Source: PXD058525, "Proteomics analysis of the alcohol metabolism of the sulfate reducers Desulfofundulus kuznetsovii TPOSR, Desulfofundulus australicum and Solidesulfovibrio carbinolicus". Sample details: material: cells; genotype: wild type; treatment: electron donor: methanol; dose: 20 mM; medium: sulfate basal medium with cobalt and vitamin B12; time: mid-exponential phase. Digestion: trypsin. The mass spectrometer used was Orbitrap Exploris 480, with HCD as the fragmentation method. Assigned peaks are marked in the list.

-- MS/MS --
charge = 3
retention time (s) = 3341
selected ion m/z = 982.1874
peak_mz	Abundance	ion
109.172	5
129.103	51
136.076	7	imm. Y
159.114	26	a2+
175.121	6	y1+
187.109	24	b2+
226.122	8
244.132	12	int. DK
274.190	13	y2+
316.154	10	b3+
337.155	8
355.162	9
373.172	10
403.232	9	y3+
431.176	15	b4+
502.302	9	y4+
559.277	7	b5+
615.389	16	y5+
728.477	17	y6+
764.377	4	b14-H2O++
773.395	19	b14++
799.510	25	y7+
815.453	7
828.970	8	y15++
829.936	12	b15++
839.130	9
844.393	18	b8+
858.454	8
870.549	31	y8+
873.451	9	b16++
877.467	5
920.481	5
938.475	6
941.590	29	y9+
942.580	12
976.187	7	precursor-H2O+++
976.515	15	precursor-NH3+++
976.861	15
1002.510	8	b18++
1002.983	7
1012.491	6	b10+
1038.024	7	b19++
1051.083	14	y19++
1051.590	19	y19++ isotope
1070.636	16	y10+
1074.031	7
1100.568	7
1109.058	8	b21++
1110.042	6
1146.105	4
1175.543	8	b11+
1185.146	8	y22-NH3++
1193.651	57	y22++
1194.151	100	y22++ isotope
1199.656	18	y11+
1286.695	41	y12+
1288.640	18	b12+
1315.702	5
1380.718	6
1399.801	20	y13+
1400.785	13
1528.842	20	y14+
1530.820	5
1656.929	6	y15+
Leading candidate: SVEDKPGMPAYLKELSEEAAAILVEVR
Reliability: very high, 99%
Alternatives: n/a
Formula: C130H214N32O43S
Theoretical neutral mass: 2943.5263 Da
Precursor error: +4.8 ppm
Protein match: D-lactate dehydrogenase (cytochrome) (C3Y92_11995, A0A4P6HL31)
Position in protein: 317-343
Neutral mass: 2943.540 Da
Stretches of unproven order: S1-V2, P6-M8, P9-A10